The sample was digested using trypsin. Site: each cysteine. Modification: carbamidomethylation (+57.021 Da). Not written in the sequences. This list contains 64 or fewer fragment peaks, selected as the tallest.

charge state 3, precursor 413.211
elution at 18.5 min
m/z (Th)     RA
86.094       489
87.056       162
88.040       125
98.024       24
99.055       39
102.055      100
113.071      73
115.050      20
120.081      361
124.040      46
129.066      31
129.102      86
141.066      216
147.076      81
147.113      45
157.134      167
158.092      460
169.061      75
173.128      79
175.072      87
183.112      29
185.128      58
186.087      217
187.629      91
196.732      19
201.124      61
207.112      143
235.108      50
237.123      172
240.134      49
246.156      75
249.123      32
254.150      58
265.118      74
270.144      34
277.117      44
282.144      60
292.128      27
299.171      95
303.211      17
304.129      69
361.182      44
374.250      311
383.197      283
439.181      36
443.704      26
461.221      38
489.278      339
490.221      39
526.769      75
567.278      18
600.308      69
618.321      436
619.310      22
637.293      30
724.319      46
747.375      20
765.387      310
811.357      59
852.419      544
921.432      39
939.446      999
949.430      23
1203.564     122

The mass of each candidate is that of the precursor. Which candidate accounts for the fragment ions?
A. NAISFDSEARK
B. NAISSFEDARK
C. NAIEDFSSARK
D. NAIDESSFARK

NAISSFEDARK, candidate B. Count of matched b and y ions: 9 for A, 13 for B, 8 for C and 8 for D.

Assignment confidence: firm, 99%
Annotated peaks: 87.056 [a1], 88.040 [immonium D], 102.055 [immonium E], 120.081 [immonium F], 129.102 [y1-H2O], 147.076 [int SS-CO], 147.113 [y1], 157.134 [int AI-CO], 158.092 [a2], 169.061 [b2-NH3], 173.128 [int IS-CO], 175.072 [int SS], 183.112 [int IS-H2O], 185.128 [int AI], 186.087 [b2], 187.629 [y3²⁺], 201.124 [int IS], 207.112 [int SF-CO], 235.108 [int SF], 249.123 [int FE-CO], 277.117 [int FE], 282.144 [b3-NH3], 299.171 [b3], 303.211 [y2], 374.250 [y3], 383.197 [y6²⁺], 461.221 [y8-H2O²⁺], 489.278 [y4], 526.769 [y9²⁺], 600.308 [y5-H2O], 618.321 [y5], 619.310 [precursor²⁺], 747.375 [y6-H2O], 765.387 [y6], 852.419 [y7], 939.446 [y8]